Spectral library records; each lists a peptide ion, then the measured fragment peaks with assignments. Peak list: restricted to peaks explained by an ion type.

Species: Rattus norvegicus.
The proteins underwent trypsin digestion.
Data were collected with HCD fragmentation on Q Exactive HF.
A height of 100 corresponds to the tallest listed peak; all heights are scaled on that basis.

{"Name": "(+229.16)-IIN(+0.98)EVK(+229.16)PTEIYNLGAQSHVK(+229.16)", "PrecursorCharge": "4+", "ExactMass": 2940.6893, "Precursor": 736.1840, "x": [101.07, 102.06, 110.07, 136.08, 225.10, 230.17, 306.71, 343.26, 350.22, 376.28, 405.74, 414.25, 449.77, 456.34, 475.35, 478.28, 571.37, 578.87, 612.41, 699.44, 701.41, 731.68, 731.93, 742.45, 791.12, 798.99, 827.50, 856.15, 880.52, 893.49, 928.53, 937.54, 955.56, 994.08, 1022.59, 1058.12, 1122.14, 1156.64], "h": [15, 9, 54, 27, 5, 47, 17, 14, 11, 100, 5, 7, 6, 11, 43, 5, 33, 33, 24, 31, 7, 7, 23, 23, 13, 26, 13, 5, 16, 5, 5, 42, 15, 9, 15, 15, 6, 6], "ann": ["immonium Q", "immonium E", "immonium H", "immonium Y", "int. SH", "cleaved tag", "y(3)^2", "b(1)", "y(4)^2", "y(1)", "y(5)-NH3^2", "y(5)^2", "y(6)^2", "b(2)", "y(2)", "y(7)^2", "b(3)", "b(6)^2", "y(3)", "y(4)", "int. N(+0.98)EVK(+229.16)", "precursor-H2O^4", "precursor-NH3^4", "b(9)^2", "y(17)^3", "b(10)^2", "y(5)", "b(19)^3", "b(11)^2", "y(14)^2", "b(12)-H2O^2", "b(12)^2", "y(7)", "b(13)^2", "b(14)^2", "b(15)^2", "b(16)^2", "b(17)-H2O^2"]}
Reliability: 99%

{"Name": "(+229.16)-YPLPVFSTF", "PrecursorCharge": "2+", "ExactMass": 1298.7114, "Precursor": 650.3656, "x": [120.08, 136.08, 161.09, 166.09, 169.13, 171.08, 189.09, 197.13, 211.14, 217.10, 230.17, 235.11, 249.12, 267.13, 336.15, 344.20, 354.17, 365.24, 393.23, 407.27, 490.28, 575.38, 603.37, 700.43, 771.50, 799.49, 918.57, 946.56, 1015.59, 1033.59], "h": [80, 3, 7, 21, 14, 7, 11, 13, 3, 7, 16, 3, 14, 21, 2, 5, 2, 4, 26, 2, 6, 8, 100, 3, 17, 65, 7, 14, 6, 3], "ann": ["immonium F", "immonium Y", "int. ST-CO", "y(1)", "int. PV-CO", "int. ST-H2O", "int. ST", "int. PV", "int. PL", "int. FS-H2O", "cleaved tag", "int. FS", "y(2)-H2O", "y(2)", "y(3)-H2O", "int. PVF", "y(3)", "a(1)", "b(1)", "int. PLPV", "b(2)", "a(3)", "b(3)", "b(4)", "a(5)", "b(5)", "a(6)", "b(6)", "b(7)-H2O", "b(7)"]}
Reliability: 99%

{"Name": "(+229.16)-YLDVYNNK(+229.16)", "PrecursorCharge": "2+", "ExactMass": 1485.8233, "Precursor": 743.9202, "x": [136.08, 230.17, 365.24, 376.28, 393.23, 490.32, 506.32, 604.37, 621.35, 720.41, 735.41, 767.43, 866.50, 883.47, 981.52, 997.50, 1094.61], "h": [12, 100, 6, 62, 17, 6, 10, 9, 33, 10, 20, 12, 18, 5, 11, 5, 11], "ann": ["immonium Y", "cleaved tag", "a(1)", "y(1)", "b(1)", "y(2)", "b(2)", "y(3)", "b(3)", "b(4)", "precursor-NH3^2", "y(4)", "y(5)", "b(5)", "y(6)", "b(6)", "y(7)"]}
Reliability: 99%

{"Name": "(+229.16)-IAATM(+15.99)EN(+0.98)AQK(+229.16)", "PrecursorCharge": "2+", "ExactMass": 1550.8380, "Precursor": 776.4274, "x": [230.17, 315.26, 343.25, 376.27, 414.29, 485.33, 504.34, 575.37, 586.38, 690.40, 744.43, 767.42, 798.46, 819.44, 862.46, 902.48, 913.48, 977.48, 1003.53, 1067.52, 1074.56, 1112.57, 1138.56, 1145.60, 1209.59], "h": [14, 6, 10, 6, 7, 6, 3, 26, 3, 4, 100, 5, 2, 2, 2, 2, 10, 7, 2, 1, 3, 1, 1, 4, 3], "ann": ["cleaved tag", "a(1)", "b(1)", "y(1)", "b(2)", "b(3)", "y(2)", "y(3)", "b(4)", "y(4)", "precursor-CH4SO^2", "precursor-H2O^2", "b(6)-CH4SO", "y(5)", "b(6)", "y(6)-CH4SO", "b(7)-CH4SO", "b(7)", "y(7)-CH4SO", "y(7)", "y(8)-CH4SO", "b(9)-CH4SO", "y(8)", "y(9)-CH4SO", "y(9)"]}
Reliability: 99%